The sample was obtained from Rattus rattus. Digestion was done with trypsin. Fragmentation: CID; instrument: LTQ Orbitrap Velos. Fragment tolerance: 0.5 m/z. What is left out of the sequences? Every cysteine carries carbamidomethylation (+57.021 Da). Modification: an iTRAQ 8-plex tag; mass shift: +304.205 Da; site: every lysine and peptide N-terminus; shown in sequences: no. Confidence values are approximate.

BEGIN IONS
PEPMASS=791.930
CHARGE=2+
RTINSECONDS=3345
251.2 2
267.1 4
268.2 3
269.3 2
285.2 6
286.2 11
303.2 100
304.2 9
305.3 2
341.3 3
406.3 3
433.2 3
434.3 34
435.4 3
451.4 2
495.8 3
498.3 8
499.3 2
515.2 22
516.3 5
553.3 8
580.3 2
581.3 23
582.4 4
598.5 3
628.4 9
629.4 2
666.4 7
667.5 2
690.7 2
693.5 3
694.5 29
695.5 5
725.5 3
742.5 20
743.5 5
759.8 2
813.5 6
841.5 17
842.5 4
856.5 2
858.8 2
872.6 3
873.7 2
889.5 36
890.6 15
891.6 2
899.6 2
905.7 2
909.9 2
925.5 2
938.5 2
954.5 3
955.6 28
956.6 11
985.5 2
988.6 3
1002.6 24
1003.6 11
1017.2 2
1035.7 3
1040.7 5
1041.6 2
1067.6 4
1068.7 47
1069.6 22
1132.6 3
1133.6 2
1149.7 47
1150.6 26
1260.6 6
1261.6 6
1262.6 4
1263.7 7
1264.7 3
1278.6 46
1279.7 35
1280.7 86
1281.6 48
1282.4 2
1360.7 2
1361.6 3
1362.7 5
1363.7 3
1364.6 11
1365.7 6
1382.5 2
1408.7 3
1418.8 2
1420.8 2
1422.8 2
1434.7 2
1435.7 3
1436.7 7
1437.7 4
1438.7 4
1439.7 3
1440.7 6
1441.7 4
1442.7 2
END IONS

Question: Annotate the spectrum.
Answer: {"303.2": "y(2)", "1280.7": "b(8)", "1281.6": "b(8)+i", "1149.7": "y(9)", "1068.7": "b(6)", "889.5": "y(7)", "434.3": "b(1)", "694.5": "b(3)", "955.6": "b(5)", "1150.6": "y(9)+i", "1002.6": "y(8)", "581.3": "b(2)", "1069.6": "b(6)+i", "515.2": "y(4)", "742.5": "y(6)", "841.5": "b(4)", "890.6": "y(7)+i", "1003.6": "y(8)+i", "286.2": "y(2)-NH3", "956.6": "b(5)+i", "628.4": "y(5)", "498.3": "y(4)-NH3", "553.3": "a(2)", "666.4": "a(3)", "1263.7": "b(8)-NH3", "813.5": "a(4)", "285.2": "y(2)-H2O", "695.5": "b(3)+i", "1040.7": "a(6)", "743.5": "y(6)+i", "516.3": "y(4)+i", "842.5": "b(4)+i", "582.4": "b(2)+i", "725.5": "y(6)-NH3", "1264.7": "b(8)-NH3+i", "435.4": "b(1)+i", "1132.6": "y(9)-NH3", "1408.7": "b(9)", "406.3": "a(1)", "938.5": "b(5)-NH3", "499.3": "y(4)-NH3+i", "629.4": "y(5)+i", "1133.6": "y(9)-NH3+i"}

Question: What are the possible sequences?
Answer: EFLFNLPDQR
Confidence in the match: very strong
Alternative assignments: none found

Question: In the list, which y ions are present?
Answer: y2, y4, y5, y6, y7, y8 and y9.